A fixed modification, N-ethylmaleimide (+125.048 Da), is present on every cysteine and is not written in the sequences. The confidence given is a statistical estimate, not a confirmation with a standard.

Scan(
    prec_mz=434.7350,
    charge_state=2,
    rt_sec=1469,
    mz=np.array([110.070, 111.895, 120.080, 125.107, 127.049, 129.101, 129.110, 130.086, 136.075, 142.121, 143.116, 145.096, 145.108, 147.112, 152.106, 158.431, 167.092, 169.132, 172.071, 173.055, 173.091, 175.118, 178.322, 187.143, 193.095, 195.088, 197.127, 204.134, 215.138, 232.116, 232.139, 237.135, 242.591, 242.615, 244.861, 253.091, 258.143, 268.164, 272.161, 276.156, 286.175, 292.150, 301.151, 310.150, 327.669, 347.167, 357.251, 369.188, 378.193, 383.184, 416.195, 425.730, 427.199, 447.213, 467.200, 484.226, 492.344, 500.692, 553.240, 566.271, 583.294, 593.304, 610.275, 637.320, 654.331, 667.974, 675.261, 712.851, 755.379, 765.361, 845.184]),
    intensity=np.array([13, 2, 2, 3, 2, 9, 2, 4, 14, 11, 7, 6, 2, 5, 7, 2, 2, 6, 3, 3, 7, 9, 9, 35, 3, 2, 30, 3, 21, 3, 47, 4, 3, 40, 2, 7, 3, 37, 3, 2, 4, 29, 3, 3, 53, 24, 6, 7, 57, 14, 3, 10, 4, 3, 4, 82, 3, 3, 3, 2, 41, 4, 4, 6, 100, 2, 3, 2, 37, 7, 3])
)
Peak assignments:
immonium H 110.07
TA-CO internal 145.10
DG internal 173.06
TA internal 173.09
y1 175.12
a2 187.14
b2-H2O 197.13
b2 215.14
y2 232.14
VH internal 237.14
y4++ 242.62
HD internal 253.09
b3-H2O 268.16
TAV internal 272.16
b3 286.18
y5++ 292.15
y6++ 327.67
y3 347.17
y7-H2O++ 369.19
y7++ 378.19
precursor-H2O++ 425.73
y4-NH3 467.20
y4 484.23
y5-NH3 566.27
y5 583.29
b6 637.32
y6 654.33
y7 755.38
Best candidate: LTAVHDGR [firm, 99%]
PTMs: none; Elemental formula: C36H61N13O12; Precursor error: -0.9 ppm; Bonds covered: 7 of 7; Precursor neutral mass: 867.455 Da

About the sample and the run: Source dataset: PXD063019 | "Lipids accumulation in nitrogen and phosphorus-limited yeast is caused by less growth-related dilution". Organisms in this study: Yarrowia lipolytica and Rhodotorula toruloides. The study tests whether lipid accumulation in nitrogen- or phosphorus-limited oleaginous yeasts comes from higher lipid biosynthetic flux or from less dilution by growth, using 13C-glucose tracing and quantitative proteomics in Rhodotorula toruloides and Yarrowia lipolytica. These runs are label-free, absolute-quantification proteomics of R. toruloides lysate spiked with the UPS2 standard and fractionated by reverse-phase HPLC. Sample details: strain: IFO0880; material: cells; method: label-free data-dependent acquisition, Orbitrap Fusion Lumos. Proteins were digested with trypsin. Fragmentation type: HCD.